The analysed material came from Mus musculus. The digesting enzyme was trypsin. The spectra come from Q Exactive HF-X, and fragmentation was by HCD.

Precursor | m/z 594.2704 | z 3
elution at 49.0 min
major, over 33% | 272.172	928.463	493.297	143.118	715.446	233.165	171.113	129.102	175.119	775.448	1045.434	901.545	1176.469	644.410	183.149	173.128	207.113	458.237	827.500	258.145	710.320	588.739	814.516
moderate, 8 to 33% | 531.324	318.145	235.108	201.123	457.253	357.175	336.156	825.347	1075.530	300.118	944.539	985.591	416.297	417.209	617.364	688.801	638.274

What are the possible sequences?
1. VASFTVMGYDHDGEPR (prob. 99%)

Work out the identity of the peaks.
| m/z | ion |
|---|---|
| 143.12 | a2 |
| 171.11 | b2 |
| 175.12 | y1 |
| 258.15 | b3 |
| 272.17 | y2 |
| 318.15 | internal-SFT-18 |
| 336.16 | internal-SFT |
| 458.24 | y4 |
| 588.74 | y10(2+) |
| 638.27 | y11(2+) |
| 688.80 | y12(2+) |
| 710.32 | y6 |
| 825.35 | y7 |
| 1045.43 | y9 |
| 1176.47 | y10 |
Probably mixed in: SSLSVALDKLR, charge 2, m/z 594.85; its peaks: y3 416.30, y4 531.32, y5 644.41, y6 715.45, y7 814.52, y8 901.55